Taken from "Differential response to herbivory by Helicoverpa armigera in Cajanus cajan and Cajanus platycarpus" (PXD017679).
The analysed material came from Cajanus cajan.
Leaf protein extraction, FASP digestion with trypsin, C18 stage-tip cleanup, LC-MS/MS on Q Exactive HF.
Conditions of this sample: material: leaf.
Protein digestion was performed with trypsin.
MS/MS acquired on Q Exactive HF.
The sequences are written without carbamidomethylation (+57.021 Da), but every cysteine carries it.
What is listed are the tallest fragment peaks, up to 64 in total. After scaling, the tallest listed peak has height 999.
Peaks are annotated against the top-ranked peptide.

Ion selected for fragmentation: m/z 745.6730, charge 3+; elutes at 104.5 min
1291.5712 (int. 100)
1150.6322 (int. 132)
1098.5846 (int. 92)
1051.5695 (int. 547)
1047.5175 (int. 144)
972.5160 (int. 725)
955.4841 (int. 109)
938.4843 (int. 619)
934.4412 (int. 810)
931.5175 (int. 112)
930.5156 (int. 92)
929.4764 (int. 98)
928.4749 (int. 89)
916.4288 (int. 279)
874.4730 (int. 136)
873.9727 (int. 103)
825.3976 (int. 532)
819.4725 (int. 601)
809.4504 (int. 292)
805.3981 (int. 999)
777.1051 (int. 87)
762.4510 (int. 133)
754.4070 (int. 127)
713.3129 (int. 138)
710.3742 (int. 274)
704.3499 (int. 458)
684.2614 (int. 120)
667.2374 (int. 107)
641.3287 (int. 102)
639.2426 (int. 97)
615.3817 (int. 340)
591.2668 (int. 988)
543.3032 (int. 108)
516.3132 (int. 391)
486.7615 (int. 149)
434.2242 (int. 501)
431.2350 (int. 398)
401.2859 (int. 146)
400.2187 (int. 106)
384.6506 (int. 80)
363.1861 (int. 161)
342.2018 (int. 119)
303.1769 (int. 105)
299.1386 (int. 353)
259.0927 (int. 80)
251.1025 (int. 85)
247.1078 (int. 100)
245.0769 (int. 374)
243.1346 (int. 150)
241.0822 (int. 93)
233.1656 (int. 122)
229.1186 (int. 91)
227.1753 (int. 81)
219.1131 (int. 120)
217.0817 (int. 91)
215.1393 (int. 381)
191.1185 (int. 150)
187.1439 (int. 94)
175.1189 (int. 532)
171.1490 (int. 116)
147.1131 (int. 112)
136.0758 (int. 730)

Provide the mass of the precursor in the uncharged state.
It comes to 2233.997 Da, via (m/z − 1.00728) × 3.

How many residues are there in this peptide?
The peptide has 18 residues.

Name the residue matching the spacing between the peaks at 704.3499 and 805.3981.
The gap equals 101.0482 and corresponds to threonine (T), which has a residue mass of 101.0477.

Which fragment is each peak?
[(805.40, "y6"), (591.27, "y4"), (934.44, "y7"), (136.08, "imm Y"), (175.12, "y1"), (704.35, "y5"), (431.24, "y3"), (299.14, "a2"), (916.43, "y7-H2O"), (1047.52, "y8"), (684.26, "b6"), (667.24, "b6-NH3"), (303.18, "y2")]

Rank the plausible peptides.
  YYGGNEFIDELETLCQQR | confident